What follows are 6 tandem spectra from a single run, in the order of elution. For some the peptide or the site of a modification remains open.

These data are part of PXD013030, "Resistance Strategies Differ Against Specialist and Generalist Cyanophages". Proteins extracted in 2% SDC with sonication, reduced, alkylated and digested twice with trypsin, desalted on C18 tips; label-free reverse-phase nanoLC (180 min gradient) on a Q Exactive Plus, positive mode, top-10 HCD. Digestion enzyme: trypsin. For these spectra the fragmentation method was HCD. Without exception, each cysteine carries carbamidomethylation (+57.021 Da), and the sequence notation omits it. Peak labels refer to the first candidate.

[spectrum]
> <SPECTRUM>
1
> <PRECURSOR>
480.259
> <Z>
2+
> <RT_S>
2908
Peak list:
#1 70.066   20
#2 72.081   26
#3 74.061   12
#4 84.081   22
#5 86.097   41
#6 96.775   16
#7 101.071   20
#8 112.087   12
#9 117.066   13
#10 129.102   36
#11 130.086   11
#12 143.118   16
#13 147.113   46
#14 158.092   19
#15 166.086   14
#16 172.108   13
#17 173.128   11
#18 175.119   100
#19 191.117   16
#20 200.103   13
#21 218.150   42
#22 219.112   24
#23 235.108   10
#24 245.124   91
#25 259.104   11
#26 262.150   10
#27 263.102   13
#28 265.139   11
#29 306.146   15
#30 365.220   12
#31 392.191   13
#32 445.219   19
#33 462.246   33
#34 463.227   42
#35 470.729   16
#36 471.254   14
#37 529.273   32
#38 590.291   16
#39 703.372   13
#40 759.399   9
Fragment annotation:
ion	m/z
y1 +R	175.119
y1-17	158.092
prec-18(2+)	471.254
P immonium	70.066
V immonium	72.081
K-17 immonium	84.081
Q immonium	101.071
R-17 immonium	112.087
Top hit: KANM[Oxidation]PVQR (0.35)

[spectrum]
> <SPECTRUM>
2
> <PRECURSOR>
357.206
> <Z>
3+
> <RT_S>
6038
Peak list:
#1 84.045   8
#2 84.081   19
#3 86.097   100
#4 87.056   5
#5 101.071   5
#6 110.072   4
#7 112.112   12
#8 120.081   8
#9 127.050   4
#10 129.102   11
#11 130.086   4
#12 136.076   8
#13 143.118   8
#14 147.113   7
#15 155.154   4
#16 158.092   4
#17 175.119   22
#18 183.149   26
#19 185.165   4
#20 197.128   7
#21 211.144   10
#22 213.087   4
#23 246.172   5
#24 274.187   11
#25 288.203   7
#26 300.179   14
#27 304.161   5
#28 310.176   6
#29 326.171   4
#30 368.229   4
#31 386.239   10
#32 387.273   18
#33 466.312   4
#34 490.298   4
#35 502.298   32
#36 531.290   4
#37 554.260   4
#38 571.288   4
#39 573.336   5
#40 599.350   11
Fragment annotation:
ion	m/z
y1 +K	147.113
y2 +Y	310.176
y4 +NF	571.288
b4	386.239
y1-18	129.102
y1-17	130.086
y4-17	554.260
b4-18	368.229
K-17 immonium	84.081
L/I immonium	86.097
N immonium	87.056
F immonium	120.081
Y immonium	136.076
Top hit: KGTVLNFYK (0.99)
Molecular formula: C51H80N12O13
Residues whose order the peaks leave open: K1-V4, N6-F7

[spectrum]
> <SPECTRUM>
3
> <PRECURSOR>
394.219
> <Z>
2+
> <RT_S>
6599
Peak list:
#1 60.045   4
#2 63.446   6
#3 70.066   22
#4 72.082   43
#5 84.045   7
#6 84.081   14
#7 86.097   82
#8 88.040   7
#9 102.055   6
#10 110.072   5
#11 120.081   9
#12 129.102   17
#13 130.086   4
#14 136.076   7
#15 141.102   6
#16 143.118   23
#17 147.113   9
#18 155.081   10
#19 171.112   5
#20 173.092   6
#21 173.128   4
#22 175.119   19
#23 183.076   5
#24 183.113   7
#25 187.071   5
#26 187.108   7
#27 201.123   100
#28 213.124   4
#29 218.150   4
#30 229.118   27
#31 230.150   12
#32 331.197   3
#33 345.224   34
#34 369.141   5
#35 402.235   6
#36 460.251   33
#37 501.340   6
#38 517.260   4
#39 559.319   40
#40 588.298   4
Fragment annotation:
ion	m/z
y1 +R	175.119
y3 +GL	345.224
y4 +D	460.251
y5 +V	559.319
b2 +DL	229.118
a1	88.040
a2	201.123
internal GL-28	143.118
internal GL	171.112
V immonium	72.082
L/I immonium	86.097
Top hit: DLVDGLR (0.70)

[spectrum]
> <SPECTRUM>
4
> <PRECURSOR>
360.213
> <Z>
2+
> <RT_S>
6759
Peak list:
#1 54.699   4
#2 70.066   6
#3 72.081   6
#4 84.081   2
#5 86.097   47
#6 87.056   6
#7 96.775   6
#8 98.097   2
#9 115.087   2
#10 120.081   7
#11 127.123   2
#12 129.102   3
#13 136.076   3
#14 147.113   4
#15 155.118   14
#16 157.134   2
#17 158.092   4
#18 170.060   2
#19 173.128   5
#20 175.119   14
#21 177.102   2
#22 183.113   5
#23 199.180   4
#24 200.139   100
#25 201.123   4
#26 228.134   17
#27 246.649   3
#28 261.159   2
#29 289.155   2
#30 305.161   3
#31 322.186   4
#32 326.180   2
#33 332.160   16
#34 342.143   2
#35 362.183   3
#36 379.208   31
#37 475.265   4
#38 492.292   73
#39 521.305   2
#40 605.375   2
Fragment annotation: none
Top hit: none found

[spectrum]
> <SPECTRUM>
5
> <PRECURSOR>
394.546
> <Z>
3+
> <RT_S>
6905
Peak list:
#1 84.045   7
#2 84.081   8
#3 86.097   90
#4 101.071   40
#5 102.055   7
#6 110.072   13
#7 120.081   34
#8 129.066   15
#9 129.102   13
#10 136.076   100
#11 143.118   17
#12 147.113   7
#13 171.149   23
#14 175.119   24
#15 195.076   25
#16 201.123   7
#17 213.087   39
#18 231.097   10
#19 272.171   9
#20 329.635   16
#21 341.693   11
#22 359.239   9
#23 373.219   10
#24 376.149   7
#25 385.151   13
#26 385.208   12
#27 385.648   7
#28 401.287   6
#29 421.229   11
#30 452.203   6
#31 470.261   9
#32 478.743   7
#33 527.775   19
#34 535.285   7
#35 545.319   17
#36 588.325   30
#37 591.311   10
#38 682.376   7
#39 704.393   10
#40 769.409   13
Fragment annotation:
ion	m/z
y1 +R	175.119
y3 +AL	359.239
y4 +W	545.319
y5 +H	682.376
y5(2+)	341.693
y6 +S	769.409
y6(2+)	385.208
y8(2+) +GI	470.261
b2 +GA	129.066
a2	101.071
prec(2+)	591.311
L/I immonium	86.097
H immonium	110.072
Top hit: GANGISHWALR (0.98)
Molecular formula: C52H80N18O14
Residues whose order the peaks leave open: G1-A2, G4-I5, A9-L10

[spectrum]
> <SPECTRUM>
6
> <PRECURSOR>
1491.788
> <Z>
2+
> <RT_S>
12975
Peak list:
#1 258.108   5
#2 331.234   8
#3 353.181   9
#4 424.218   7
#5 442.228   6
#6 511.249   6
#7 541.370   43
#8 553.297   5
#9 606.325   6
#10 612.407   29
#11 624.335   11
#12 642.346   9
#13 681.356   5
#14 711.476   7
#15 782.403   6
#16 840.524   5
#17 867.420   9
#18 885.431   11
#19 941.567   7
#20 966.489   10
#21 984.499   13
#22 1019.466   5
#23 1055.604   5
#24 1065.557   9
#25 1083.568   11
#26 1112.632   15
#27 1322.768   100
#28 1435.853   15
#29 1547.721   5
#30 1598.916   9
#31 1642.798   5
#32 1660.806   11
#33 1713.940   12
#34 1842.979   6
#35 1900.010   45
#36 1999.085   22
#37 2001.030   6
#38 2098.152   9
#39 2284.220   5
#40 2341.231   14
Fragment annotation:
ion	m/z
y3 +IAK	331.234
y5 +PI	541.370
y6 +A	612.407
y7 +V	711.476
y8 +E	840.524
y9 +T	941.567
y10 +N	1055.604
y11 +G	1112.632
y13 +PL	1322.768
y14 +L	1435.853
y15 +Y	1598.916
y16 +D	1713.940
y17 +E	1842.979
y18 +G	1900.010
y19 +V	1999.085
y20 +V	2098.152
y22 +GE	2284.220
y23 +G	2341.231
b2 +EQ	258.108
b4 +LA	442.228
b6 +SL	642.346
b9 +GGE	885.431
b10 +V	984.499
b11 +V	1083.568
b15	1547.721
b16 +L	1660.806
b3-18	353.181
b4-18	424.218
b5-18	511.249
b6-18	624.335
b7-18	681.356
b9-18	867.420
b10-18	966.489
b11-18	1065.557
b16-18	1642.798
Top hit: EQLASLGGEVVGEDYLPLGNTEVAPIIAK (0.99)
Molecular formula: C133H216N32O45
Residues whose order the peaks leave open: E1-Q2, L3-A4, S5-L6, G8-E9, P17-L18, P25-I26, I27-K29